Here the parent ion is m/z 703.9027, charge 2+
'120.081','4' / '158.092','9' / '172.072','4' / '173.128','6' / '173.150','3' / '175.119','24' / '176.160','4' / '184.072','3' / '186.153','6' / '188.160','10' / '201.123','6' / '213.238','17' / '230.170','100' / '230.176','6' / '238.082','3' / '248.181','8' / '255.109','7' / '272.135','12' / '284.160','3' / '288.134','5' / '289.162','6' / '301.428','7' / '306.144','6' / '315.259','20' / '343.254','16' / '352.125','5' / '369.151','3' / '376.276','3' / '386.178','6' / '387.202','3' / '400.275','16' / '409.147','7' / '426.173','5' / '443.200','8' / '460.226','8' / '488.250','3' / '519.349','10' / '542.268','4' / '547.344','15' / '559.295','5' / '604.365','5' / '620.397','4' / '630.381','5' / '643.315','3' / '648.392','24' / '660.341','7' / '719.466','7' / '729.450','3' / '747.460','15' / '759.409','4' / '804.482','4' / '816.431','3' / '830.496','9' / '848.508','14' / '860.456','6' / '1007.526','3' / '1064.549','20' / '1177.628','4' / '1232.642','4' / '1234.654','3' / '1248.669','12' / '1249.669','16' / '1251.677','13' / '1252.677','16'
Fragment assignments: 120.08 is immonium F, 158.09 is y(1)-NH3, 172.07 is int GN, 173.13 is int TV-CO, 175.12 is y(1), 201.12 is int TV, 230.17 is cleaved tag, 272.14 is y(2)-NH3, 288.13 is int GFT-H2O, 289.16 is y(2), 306.14 is int GFT, 315.26 is a(1), 343.25 is b(1), 386.18 is y(3)-NH3, 400.28 is b(2), 443.20 is y(4)-NH3, 460.23 is y(4), 519.35 is a(3), 542.27 is y(5)-NH3, 547.34 is b(3), 559.30 is y(5), 620.40 is a(4), 630.38 is b(4)-H2O, 643.32 is y(6)-NH3, 648.39 is b(4), 660.34 is y(6), 719.47 is a(5), 729.45 is b(5)-H2O, 747.46 is b(5), 759.41 is y(7), 830.50 is b(6)-H2O, 848.51 is b(6), 860.46 is y(8), 1007.53 is y(9), 1064.55 is y(10)
Proposed peptide: (+229.16)-LGFTVTVGNNR
Match probability: 99%
Close rivals: none found
Mods: a TMT 6/10/11-plex tag on the N-terminus | Molecular formula: C59[13C]4H104N17[15N]O18 | Explained intensity: 69% | Bonds covered: 9 of 10 | Protein match: Tripeptidyl-peptidase 2 (Tpp2, Q64514) | Protein's organism: Mus musculus | Measured neutral mass: 1405.791 Da | Order taken from the database: G8-N9

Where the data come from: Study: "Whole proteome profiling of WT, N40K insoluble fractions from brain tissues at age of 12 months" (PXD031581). This one is from Mus musculus. Sample conditions: run type: fraction series; material: hippocampus; time: 12 months of age; extract: RIPA-insoluble fraction (8 M urea, 2% SDS); tmt mix: wild type and N40K transgenic; fraction: 29. Proteins were cut into peptides with trypsin. The instrument was Q Exactive HF, and the fragmentation method was HCD.